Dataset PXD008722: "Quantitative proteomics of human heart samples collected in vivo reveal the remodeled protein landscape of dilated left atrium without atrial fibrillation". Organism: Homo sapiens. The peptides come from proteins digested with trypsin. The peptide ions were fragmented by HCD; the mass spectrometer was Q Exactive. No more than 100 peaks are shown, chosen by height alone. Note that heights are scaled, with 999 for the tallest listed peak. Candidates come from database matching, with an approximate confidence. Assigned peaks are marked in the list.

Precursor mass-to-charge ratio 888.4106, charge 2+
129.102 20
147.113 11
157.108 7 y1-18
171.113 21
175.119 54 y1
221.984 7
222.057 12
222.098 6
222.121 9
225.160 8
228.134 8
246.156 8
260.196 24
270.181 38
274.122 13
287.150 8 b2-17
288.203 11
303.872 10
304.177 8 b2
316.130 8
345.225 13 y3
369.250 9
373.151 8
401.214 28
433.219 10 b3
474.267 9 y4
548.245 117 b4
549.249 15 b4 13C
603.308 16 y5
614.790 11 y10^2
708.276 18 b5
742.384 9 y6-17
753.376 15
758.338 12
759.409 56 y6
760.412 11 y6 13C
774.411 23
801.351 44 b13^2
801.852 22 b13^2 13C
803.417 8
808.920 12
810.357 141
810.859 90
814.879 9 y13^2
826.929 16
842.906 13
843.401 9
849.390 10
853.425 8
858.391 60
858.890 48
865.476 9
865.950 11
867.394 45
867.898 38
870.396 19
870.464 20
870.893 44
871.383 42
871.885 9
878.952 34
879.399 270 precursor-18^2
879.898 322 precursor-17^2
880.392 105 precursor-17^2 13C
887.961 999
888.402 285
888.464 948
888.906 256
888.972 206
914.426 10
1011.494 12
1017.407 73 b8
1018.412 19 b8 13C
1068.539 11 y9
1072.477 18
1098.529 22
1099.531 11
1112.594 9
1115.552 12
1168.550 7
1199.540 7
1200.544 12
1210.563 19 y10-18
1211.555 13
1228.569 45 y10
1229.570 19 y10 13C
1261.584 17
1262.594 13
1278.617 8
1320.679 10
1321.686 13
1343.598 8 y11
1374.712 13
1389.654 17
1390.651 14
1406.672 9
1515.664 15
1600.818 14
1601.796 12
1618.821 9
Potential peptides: {"FREDC(cam)PPDREELGR": 0.99}
Mods: carbamidomethylation on C5
Calculated mass: 1774.8057 Da
Precursor mass error: +0.5 ppm
Matched intensity: 25%
Source protein: FAD-linked sulfhydryl oxidase ALR (GFER, P55789)
Organism: Homo sapiens
Observed mass: 1774.807 Da
Order not shown by the fragments: P6-D8, L12-G13
Likely interfering peptide: VAVVQYSGTGQQRPER (2+, m/z 887.96): b2 171.113, b3 270.181, b4 369.250, y3 401.214, y10 1115.552, y11 1278.617, b13 1374.712, y12 1406.672